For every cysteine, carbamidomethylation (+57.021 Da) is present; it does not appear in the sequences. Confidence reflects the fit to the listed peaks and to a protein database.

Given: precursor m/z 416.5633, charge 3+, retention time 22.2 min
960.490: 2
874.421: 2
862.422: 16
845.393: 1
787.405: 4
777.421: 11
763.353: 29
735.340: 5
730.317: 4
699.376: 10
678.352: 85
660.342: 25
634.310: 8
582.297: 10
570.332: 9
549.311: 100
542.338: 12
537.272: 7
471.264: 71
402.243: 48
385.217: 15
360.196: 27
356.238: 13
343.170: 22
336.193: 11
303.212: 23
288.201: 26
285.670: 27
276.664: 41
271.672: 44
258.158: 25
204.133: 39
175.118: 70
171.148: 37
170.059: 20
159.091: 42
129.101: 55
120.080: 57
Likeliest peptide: DRAKVEFNIR (secure)
Modifications: none | Calculated mass: 1246.6782 Da | Mass error: -8.1 ppm | Bonds covered: 7 of 9 | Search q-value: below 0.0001 | Source protein: SERPINE1 mRNA-binding protein 1 (SERBP1, Q8NC51) | Position in protein: 300-309 | Observed mass: 1246.668 Da | Order not fixed by the main ion series: D1-A3
Explained peaks: 549.311 [y(4)+], 678.352 [y(5)+], 471.264 [b(4)+], 175.118 [y(1)+], 120.080 [Imm-F], 402.243 [y(3)+], 276.664 [b(5)-H2O++], 285.670 [b(5)++], 288.201 [y(2)+], 660.342 [y(5)-H2O+], 343.170 [b(3)+], 385.217 [y(3)-NH3+], 356.238 [int. RAK], 542.338 [a(5)+], 777.421 [y(6)+], 699.376 [b(6)+], 570.332 [b(5)+], 960.490 [b(8)+]

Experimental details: The sample analysed here came from Homo sapiens. The enzyme used for digestion was trypsin. Fragmentation by HCD.